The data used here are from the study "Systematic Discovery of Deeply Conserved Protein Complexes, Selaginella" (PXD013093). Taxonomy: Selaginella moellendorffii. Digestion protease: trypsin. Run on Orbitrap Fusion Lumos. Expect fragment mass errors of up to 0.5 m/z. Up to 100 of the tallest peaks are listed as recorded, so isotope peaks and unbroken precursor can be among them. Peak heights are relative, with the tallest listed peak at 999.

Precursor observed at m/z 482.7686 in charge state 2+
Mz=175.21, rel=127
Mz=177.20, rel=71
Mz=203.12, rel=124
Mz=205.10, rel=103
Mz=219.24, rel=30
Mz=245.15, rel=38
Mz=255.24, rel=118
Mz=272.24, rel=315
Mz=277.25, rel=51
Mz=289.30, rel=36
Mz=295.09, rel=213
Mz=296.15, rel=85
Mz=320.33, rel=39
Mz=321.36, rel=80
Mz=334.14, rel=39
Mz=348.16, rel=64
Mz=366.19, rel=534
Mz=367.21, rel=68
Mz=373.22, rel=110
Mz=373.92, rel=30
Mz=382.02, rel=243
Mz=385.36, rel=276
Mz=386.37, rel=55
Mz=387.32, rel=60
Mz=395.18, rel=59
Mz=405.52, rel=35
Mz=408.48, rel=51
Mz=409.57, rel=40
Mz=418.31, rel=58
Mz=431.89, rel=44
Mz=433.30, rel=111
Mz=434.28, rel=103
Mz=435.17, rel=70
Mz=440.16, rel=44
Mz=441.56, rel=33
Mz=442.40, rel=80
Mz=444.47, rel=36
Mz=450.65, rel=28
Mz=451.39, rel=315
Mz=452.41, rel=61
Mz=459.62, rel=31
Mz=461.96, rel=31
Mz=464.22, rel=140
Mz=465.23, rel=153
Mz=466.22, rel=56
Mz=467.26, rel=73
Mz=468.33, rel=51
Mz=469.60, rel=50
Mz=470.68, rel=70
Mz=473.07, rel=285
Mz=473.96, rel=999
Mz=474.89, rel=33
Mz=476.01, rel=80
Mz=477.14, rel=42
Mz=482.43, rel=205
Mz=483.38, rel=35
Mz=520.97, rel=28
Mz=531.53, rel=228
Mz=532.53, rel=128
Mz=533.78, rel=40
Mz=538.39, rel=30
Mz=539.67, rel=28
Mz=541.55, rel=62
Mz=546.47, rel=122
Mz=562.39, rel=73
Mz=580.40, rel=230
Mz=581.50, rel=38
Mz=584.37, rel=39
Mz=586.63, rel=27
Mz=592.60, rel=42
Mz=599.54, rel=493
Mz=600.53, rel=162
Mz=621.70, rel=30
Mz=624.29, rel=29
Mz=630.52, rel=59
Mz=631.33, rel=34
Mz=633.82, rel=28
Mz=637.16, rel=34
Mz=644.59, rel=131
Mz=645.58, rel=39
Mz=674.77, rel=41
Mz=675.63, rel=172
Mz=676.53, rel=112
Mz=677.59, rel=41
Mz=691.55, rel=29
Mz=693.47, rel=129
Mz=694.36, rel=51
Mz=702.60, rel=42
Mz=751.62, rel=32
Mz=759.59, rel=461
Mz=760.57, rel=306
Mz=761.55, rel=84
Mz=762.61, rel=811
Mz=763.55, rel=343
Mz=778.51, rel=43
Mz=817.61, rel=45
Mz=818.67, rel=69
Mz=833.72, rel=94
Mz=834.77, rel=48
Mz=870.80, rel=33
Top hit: MAYLTIPR
Est. probability: 99%
Also possible: none found
Modifications: none | Molecular formula: C44H73N11O11S | Monoisotopic mass: 963.5212 Da | Mass error: +1.5 ppm | Share of listed intensity explained: 46% | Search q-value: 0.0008 | Precursor neutral mass: 963.523 Da
Ion assignments:
| m/z | ion |
|---|---|
| 175.21 | y1 or a2 |
| 203.12 | b2 |
| 255.24 | y2-17 |
| 272.24 | y2 |
| 348.16 | b3-18 |
| 366.19 | b3 |
| 367.21 | b3 isotope |
| 382.02 | y6^2+ |
| 385.36 | y3 |
| 386.37 | y3 isotope |
| 473.96 | precursor-18^2+ |
| 562.39 | b5-18 |
| 580.40 | b5 |
| 599.54 | y5 |
| 600.53 | y5 isotope |
| 693.47 | b6 |
| 694.36 | b6 isotope |
| 762.61 | y6 |
| 763.55 | y6 isotope |
| 833.72 | y7 |
| 834.77 | y7 isotope |